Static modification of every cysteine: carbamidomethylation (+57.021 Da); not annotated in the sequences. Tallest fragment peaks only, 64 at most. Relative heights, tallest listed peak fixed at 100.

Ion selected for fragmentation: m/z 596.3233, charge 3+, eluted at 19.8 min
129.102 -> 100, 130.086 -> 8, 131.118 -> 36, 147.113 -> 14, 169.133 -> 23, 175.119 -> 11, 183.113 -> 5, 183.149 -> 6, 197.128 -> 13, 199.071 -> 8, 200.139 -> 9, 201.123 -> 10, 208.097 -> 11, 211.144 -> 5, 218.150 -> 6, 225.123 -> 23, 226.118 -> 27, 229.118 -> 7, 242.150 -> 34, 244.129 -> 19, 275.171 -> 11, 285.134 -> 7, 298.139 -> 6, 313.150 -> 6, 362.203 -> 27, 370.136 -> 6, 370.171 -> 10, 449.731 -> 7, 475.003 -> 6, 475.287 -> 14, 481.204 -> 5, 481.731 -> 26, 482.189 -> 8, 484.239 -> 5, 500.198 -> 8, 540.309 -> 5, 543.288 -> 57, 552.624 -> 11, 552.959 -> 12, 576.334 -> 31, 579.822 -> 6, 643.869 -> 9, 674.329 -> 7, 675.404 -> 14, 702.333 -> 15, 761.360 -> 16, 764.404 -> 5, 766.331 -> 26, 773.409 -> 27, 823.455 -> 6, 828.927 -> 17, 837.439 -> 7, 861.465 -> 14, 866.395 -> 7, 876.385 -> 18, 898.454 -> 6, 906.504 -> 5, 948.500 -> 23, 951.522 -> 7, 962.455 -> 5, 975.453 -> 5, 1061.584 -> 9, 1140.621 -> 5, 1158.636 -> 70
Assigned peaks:
147.113: y1
218.150: y2
275.171: y3
362.203: y4
475.287: y5
576.334: y6
675.404: y7
861.465: y9
948.500: y10
1061.584: y11
1158.636: y12
579.822: y12^2+
643.869: y13^2+
773.409: y16^2+
837.439: y17^2+
242.150: b2
129.102: y1-H2O
130.086: y1-NH3
200.139: y2-H2O
201.123: y2-NH3
1140.621: y12-H2O
764.404: y16-H2O^2+
828.927: y17-NH3^2+
225.123: b2-NH3
484.239: internal PLSGE
Sequences that fit:
1) IQGSDKPLSGEVTISGAK | very strong, 99%
PTMs: none; Chemical formula: C76H131N21O28; Calculated monoisotopic mass: 1785.9472 Da; Share of listed intensity explained: 51%; Bond coverage: 14 of 17; Residues the ladder does not order: G3-D5, G10-E11
Likely interfering peptide: ESVDSMPGVDR (2+, m/z 596.27): y1 175.119, y5 543.288, y6 674.329, y7 761.360, y8 876.385, y9 975.453

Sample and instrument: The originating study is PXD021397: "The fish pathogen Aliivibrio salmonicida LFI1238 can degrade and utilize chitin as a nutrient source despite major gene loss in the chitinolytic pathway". Organism: Aliivibrio salmonicida LFI1238. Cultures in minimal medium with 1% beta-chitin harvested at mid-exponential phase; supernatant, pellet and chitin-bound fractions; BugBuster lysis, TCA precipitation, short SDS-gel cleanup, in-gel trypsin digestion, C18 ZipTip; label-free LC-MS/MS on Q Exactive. Conditions of this sample: strain: LFI1238; medium: minimal medium with 1% beta-chitin as sole carbon source; time: mid-exponential phase. The sample was digested using trypsin. The peptide ions were fragmented by HCD; the mass spectrometer was Q Exactive.